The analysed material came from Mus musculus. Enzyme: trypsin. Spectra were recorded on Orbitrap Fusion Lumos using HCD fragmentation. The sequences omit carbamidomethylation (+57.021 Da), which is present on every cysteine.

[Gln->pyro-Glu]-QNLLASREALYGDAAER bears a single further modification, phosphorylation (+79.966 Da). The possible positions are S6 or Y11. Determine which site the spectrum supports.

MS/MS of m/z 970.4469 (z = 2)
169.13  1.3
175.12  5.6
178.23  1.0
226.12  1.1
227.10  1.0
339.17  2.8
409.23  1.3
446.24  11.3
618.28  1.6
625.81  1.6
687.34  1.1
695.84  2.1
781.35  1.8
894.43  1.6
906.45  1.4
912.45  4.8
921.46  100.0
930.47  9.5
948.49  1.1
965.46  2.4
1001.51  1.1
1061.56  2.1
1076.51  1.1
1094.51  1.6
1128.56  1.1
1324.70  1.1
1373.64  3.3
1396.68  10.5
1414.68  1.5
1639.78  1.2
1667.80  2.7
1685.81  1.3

y7 at 781.35, y9 at 965.46 and y10 at 1094.51: consistent with S6, not with Y11. So it is S6: [Gln->pyro-Glu]-QNLLAS[Phospho]REALYGDAAER.

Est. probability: 99%
Annotated peaks:
175.12 → y1
339.17 → b3
446.24 → y4
618.28 → y6
625.81 → y11++
695.84 → y13-H3PO4++
781.35 → y7
894.43 → y8
921.46 → parent-H3PO4++
948.49 → b9-H3PO4
965.46 → y9
1061.56 → b10-H3PO4
1076.51 → y10-H2O
1094.51 → y10
1396.68 → b13-H3PO4
1667.80 → b16-H3PO4